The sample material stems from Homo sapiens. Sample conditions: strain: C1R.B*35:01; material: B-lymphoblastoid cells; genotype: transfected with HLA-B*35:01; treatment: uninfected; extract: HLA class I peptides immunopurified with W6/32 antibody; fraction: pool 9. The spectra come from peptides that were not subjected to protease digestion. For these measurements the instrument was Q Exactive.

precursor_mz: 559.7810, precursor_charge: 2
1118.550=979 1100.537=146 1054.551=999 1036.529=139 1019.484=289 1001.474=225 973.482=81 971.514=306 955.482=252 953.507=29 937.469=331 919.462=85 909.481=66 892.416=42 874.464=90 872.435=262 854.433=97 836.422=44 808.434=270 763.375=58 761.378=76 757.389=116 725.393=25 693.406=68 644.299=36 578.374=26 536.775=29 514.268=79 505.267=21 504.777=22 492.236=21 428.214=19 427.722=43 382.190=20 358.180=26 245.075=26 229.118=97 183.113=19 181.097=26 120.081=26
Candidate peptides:
#1 M(ox)PIRKDDEV	99%
Mods: oxidation on M1 | Formula: C46H79N13O17S | Calculated monoisotopic mass: 1117.5438 Da | Mass error: +3.3 ppm | Bonds covered: 5 of 8 | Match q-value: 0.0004
Ion assignments: 761.378: y6, 874.464: y7, 971.514: y8, 358.180: b3, 872.435: b7, 1001.474: b8, 229.118: y2-H2O, 953.507: y8-H2O, 181.097: b2-CH4SO, 578.374: b5-CH4SO, 693.406: b6-CH4SO, 808.434: b7-CH4SO, 937.469: b8-CH4SO, 492.236: b8-H2O++, 973.482: a8, 1118.550: p, 725.393: internal PIRKDD